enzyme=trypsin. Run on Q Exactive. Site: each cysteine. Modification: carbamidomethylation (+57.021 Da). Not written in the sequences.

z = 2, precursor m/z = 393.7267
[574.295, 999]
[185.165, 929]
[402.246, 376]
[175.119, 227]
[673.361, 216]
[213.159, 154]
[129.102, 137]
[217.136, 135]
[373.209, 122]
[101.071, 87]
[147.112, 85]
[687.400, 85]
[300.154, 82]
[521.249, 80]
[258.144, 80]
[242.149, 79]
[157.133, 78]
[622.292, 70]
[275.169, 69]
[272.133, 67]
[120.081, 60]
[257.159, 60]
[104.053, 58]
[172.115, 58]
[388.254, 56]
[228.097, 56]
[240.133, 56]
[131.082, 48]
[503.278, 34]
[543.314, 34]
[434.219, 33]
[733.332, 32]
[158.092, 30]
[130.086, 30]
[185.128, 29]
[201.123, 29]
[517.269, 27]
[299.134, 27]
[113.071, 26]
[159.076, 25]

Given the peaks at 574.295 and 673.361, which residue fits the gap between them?
A residue mass of 99.068, that of valine (V), matches the observed gap of 99.066.

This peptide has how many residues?
Its length is 7 residues.

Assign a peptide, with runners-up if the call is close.
* LVGDLNR [0.95]

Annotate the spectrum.
158.09 = y_1-NH3, 175.12 = y_1, 185.17 = a_2, 213.16 = b_2, 272.13 = y_2-NH3, 402.25 = y_3, 517.27 = y_4, 574.30 = y_5, 673.36 = y_6

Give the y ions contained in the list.
y1, y3, y4, y5 and y6.